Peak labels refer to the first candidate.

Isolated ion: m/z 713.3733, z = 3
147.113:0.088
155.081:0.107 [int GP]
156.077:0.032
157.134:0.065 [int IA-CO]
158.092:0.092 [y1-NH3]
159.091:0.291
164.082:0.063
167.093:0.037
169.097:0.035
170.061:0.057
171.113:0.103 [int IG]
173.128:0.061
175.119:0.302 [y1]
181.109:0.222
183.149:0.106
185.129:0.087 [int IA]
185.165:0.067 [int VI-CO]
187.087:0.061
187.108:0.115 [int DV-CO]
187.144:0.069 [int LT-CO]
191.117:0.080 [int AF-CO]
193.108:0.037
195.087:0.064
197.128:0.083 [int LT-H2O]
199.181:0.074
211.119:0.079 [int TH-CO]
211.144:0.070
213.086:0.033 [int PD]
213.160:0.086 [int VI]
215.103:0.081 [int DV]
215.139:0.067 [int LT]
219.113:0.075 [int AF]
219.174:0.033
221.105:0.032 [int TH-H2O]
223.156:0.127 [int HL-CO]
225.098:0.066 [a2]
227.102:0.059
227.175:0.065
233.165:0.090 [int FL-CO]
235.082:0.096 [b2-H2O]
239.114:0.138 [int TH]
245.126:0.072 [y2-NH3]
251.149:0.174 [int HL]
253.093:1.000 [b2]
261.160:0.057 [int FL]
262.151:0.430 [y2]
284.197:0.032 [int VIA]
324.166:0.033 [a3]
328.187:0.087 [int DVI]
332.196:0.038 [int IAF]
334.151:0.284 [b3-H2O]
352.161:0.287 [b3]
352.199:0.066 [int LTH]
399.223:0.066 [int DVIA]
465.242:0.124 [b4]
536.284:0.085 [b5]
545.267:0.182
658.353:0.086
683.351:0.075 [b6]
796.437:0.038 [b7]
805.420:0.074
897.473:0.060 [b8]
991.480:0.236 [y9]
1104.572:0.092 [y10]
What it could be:
1. HDVIAFLTHLAEFIGPDSR 99%
Mods: none | Elemental formula: C98H148N26O28 | Monoisotopic mass: 2137.0956 Da | Backbone bonds with an ion: 11 of 18 | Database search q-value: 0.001 | From protein: Adenylosuccinate lyase (purB, A0A9W6GRB6) | Residues: 71-89 | Neutral mass: 2137.098 Da | Order taken from the database: H1-D2, A11-D17

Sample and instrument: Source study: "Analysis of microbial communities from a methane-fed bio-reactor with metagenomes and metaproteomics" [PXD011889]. Microbial communities from a methane-fed bioreactor using selenate as the electron acceptor were studied to link community members to methane oxidation and selenate reduction. Metagenomes from biological replicates served as the protein database for metaproteomic detection of expressed proteins. Experimental condition: organism: bioreactor microbial community (Methylocystis, Pseudoxanthomonas, Meiothermus); treatment: methane with selenate as electron acceptor. The proteins were cleaved with trypsin. Precursors were fragmented using HCD; instrument: Q Exactive Plus.